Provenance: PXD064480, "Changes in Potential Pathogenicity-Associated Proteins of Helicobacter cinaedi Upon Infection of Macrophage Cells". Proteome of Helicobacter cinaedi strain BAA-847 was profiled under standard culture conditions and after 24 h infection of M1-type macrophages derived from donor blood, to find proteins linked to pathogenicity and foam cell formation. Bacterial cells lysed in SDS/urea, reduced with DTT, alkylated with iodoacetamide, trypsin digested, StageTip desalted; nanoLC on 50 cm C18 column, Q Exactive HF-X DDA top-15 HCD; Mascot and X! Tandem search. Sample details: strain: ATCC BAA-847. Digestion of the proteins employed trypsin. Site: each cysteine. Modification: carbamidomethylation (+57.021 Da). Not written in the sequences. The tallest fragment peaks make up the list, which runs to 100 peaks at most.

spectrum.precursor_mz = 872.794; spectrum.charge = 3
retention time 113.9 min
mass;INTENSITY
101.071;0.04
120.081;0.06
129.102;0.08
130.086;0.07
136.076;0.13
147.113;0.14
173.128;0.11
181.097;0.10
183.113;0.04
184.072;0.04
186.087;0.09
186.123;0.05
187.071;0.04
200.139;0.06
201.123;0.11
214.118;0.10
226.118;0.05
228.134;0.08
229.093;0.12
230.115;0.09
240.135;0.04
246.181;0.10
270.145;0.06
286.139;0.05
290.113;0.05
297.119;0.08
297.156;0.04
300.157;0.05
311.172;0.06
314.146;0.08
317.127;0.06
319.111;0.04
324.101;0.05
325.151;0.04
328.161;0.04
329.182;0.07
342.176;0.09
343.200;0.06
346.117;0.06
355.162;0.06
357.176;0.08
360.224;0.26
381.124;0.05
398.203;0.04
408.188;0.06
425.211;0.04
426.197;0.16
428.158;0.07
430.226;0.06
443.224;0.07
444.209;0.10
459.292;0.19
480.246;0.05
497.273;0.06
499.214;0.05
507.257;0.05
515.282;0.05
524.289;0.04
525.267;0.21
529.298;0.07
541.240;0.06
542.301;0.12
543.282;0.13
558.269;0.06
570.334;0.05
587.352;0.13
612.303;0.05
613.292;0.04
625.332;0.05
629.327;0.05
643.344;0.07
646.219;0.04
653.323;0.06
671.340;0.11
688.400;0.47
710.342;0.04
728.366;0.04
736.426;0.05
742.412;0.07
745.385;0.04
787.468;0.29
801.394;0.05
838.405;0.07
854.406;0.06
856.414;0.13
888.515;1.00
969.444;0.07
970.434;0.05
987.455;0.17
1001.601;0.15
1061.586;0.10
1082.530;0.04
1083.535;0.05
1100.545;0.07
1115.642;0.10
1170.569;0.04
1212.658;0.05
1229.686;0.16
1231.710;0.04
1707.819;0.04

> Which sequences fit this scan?
ADLGSVQGQMISTVNNITVTQVNVK
Reliability: confident
Also possible: none found

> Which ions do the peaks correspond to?
147.113 = y1; 246.181 = y2; 360.224 = y3; 459.292 = y4; 587.352 = y5; 688.400 = y6; 787.468 = y7; 888.515 = y8; 1001.601 = y9; 1115.642 = y10; 1229.686 = y11; 187.071 = b2; 300.157 = b3; 357.176 = b4; 444.209 = b5; 543.282 = b6; 671.340 = b7; 856.414 = b9; 987.455 = b10; 1100.545 = b11; 129.102 = y1-H2O; 130.086 = y1-NH3; 343.200 = y3-NH3; 1212.658 = y11-NH3; 426.197 = b5-H2O; 525.267 = b6-H2O; 653.323 = b7-H2O; 710.342 = b8-H2O; 838.405 = b9-H2O; 969.444 = b10-H2O; 970.434 = b10-NH3; 1082.530 = b11-H2O; 329.182 = a4; 515.282 = a6; 643.344 = a7; 173.128 = internal-IS-CO; 183.113 = internal-IS-H2O; 186.087 = internal-QG; 186.123 = internal-VN-CO; 200.139 = internal-VQ-CO; 201.123 = internal-IS; 214.118 = internal-VN; 228.134 = internal-VQ; 229.093 = internal-NN; 230.115 = internal-TQ; 286.139 = internal-DLG; 314.146 = internal-QGQ; 317.127 = internal-GQM; 328.161 = internal-VNN; 342.176 = internal-NNI; 443.224 = internal-NNIT; 101.071 = immonium Q; 1083.535 = b11-H2O 13C

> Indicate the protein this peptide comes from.
Flagellin (flaA_1, A0AAI8MLL7), residues 436 to 460.

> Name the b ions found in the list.
b2, b3, b4, b5, b6, b7, b9, b10 and b11.

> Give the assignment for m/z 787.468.
Ion: y7. m/z: 787.468. Corresponds to the last 7 residues (VTQVNVK), charge 1+.